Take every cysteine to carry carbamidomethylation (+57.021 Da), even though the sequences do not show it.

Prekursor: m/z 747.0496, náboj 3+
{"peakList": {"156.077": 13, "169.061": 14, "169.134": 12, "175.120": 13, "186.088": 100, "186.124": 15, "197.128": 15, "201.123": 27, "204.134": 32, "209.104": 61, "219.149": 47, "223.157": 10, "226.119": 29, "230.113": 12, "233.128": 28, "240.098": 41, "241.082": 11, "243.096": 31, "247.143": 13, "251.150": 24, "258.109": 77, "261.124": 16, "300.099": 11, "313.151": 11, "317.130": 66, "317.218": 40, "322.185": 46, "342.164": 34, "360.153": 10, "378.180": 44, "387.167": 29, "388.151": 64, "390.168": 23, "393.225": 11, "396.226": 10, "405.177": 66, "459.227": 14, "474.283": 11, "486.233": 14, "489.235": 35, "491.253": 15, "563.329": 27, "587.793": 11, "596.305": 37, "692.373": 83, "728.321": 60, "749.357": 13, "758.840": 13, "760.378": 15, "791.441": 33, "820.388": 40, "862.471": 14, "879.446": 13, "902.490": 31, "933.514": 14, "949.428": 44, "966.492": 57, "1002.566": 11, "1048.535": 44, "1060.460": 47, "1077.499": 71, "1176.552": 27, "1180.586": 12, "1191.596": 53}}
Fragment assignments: y2+ +GK (204.134), y3+ +L (317.218), y8+ (879.446), y9+ +S (966.492), y11+ +PQ (1191.596), y11++ (596.305), b2+ +HI (251.150), b5+ +IAQ (563.329), b6+ +E (692.373), b7+ +V (791.441), b7++ (396.226), b8+ +A (862.471), b9+ +A (933.514), b10+ +D (1048.535), y2-H2O+ (186.124), y11-NH3++ (587.793), a2+ (223.157), internal AAD (258.109), internal PQS (313.151)
Candidates, best first:
1. HIIAQEVAADPQSYNDAVLGK (very strong)
Mods: none
Molecular formula: C98H155N27O33
Theoretical neutral mass: 2238.1281 Da
Precursor mass error: -0.5 ppm
Backbone bonds with an ion: 11 of 20
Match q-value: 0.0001
Protein match: Ubiquitin thioesterase Otu1 (Yod1, Q9VRJ9)
Residues: 184-204

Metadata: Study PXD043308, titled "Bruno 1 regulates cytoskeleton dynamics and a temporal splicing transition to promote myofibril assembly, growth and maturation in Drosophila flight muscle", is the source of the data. The sample material stems from Drosophila melanogaster. Sample details: material: flight muscle. Digestion of the proteins employed trypsin. Peptides were fragmented with HCD and the spectra were recorded on Q Exactive HF.